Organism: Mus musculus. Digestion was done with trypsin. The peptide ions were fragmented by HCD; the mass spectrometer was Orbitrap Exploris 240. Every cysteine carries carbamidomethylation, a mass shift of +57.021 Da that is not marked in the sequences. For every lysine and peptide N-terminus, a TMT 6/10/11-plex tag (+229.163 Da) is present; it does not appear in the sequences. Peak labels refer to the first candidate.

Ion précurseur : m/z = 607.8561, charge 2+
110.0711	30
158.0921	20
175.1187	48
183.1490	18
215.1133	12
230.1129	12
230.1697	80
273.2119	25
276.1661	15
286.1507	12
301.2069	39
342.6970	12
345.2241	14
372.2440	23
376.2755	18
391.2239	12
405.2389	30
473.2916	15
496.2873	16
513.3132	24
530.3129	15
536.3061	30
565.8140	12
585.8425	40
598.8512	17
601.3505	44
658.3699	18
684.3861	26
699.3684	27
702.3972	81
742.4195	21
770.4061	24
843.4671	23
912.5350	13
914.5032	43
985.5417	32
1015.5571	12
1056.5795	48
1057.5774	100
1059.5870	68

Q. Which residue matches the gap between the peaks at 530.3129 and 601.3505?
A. A gap of 71.0376 fits alanine (A), residue mass 71.0371.

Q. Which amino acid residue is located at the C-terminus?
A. Arginine [R].

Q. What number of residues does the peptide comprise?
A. It contains 11 residues.

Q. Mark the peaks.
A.
b6: 702.40
whole tag: 230.17
y1: 175.12
b5: 601.35
y10: 914.50
b1: 301.21
b6-H2O: 684.39
a1: 273.21
y5: 513.31
y9: 843.47
b2: 372.24
y8: 742.42
y1-NH3: 158.09
prec-H2O++: 598.85
y5-NH3: 496.29
b4: 530.31
b3: 473.29
b8: 912.54
y3-NH3: 286.15
int ATG: 230.11
y2-NH3: 215.11

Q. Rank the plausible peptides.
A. AATGATPIAGR
Match probability: 99%

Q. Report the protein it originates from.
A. Small ribosomal subunit protein uS2 (Rpsa, P14206), residues 92 to 102.

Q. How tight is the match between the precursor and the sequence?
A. The calculated value is m/z 607.8564, and the resulting error is -0.4 ppm.

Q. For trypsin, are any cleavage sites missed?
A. None.

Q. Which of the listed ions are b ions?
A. b1, b2, b3, b4, b5, b6 and b8.